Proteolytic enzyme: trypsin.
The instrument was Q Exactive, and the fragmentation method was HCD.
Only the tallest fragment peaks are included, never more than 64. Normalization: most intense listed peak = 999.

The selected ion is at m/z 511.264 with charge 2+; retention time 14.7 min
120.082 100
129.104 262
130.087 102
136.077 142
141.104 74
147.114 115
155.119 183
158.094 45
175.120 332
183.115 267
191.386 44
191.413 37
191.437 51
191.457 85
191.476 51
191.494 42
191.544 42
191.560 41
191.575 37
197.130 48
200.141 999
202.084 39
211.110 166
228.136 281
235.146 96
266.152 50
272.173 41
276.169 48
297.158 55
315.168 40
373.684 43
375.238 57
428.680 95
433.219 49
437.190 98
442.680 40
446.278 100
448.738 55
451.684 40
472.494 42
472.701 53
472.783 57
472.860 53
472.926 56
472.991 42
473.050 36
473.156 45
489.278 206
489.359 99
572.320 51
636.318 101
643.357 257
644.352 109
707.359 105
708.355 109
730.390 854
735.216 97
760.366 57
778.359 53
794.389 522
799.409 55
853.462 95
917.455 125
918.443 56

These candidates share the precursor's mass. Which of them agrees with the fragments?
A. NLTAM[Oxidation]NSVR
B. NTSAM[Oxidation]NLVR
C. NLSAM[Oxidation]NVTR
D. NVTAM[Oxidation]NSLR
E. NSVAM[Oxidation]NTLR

C, that is, NLSAM[Oxidation]NVTR.

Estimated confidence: 99%
Interpreted peaks:
- 158.094: y1-NH3
- 175.120: y1
- 200.141: a2
- 211.110: b2-NH3
- 228.136: b2
- 276.169: y2
- 297.158: b3-H2O
- 315.168: b3
- 375.238: y3
- 489.278: y4
- 572.320: y5-CH4SO
- 636.318: y5
- 643.357: y6-CH4SO
- 707.359: y6
- 730.390: y7-CH4SO
- 794.389: y7